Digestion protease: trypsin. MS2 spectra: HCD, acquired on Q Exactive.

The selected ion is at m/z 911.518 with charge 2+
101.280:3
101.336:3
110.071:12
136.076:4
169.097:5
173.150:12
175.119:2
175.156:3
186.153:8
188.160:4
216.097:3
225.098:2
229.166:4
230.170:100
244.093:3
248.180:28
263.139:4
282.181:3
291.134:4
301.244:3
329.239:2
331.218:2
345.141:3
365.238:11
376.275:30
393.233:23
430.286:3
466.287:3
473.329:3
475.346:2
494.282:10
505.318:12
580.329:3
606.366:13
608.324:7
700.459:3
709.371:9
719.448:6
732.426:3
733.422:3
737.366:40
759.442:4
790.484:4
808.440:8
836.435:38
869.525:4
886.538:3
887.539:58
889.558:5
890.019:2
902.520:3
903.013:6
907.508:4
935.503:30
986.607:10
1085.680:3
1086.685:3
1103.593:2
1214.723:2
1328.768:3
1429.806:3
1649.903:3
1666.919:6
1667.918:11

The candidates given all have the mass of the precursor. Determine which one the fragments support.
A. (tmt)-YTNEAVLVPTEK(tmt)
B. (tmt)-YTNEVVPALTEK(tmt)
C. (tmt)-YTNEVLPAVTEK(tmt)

B. Counting the matched b and y ions gives 11 for A, 18 for B and 13 for C.

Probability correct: 99%
Fragment annotation: Imm-Y at 136.076, internal PA at 169.097, internal TN at 216.097, intact tag at 230.170, internal NE at 244.093, internal PAL at 282.181, internal TNE at 345.141, a1 at 365.238, y1 at 376.275, b1 at 393.233, a2 at 466.287, b2 at 494.282, y2 at 505.318, a3 at 580.329, y3 at 606.366, b3 at 608.324, a4 at 709.371, y4 at 719.448, b4 at 737.366, y5 at 790.484, a5 at 808.440, b5 at 836.435, y6-H2O at 869.525, y6 at 887.539, precursor-H2O++ at 902.520, precursor-NH3++ at 903.013, a6 at 907.508, b6 at 935.503, y7 at 986.607, y8 at 1085.680, y8 13C at 1086.685, b8 at 1103.593, y9 at 1214.723, y10 at 1328.768, y11 at 1429.806